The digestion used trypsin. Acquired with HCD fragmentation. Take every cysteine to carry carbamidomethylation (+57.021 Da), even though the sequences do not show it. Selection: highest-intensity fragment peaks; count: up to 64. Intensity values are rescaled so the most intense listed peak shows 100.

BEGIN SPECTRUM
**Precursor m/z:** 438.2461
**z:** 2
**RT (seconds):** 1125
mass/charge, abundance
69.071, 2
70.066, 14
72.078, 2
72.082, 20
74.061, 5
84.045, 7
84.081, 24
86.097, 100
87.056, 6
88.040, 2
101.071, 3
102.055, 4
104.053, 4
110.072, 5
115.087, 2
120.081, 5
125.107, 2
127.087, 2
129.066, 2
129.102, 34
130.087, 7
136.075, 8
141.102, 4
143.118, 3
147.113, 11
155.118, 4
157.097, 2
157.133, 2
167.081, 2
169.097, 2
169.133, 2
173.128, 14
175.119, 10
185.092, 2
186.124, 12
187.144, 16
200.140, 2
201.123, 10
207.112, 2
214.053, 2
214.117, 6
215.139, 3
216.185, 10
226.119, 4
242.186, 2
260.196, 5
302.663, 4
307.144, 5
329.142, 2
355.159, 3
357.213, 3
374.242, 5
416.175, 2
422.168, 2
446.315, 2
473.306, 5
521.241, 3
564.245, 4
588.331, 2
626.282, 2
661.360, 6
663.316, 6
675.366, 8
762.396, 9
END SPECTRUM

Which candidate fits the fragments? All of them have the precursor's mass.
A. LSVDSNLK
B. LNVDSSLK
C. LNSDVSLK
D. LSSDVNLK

(D)
b and y ions matched to peaks: 6 for A, 3 for B, 3 for C and 8 for D.

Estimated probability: 99%
Ion assignments: 72.082 (Imm-V), 84.081 (Imm-K-17), 86.097 (Imm-L/I), 87.056 (Imm-N), 88.040 (Imm-D), 129.102 (y(1)-18), 130.087 (y(1)-17), 147.113 (y(1)), 173.128 (a(2)), 186.124 (internal VN-28), 201.123 (b(2)), 214.117 (internal VN), 242.186 (y(2)-18), 260.196 (y(2)), 329.142 (internal DVN), 357.213 (y(3)-17), 374.242 (y(3)), 416.175 (internal SDVN), 473.306 (y(4)), 588.331 (y(5)), 675.366 (y(6)), 762.396 (y(7))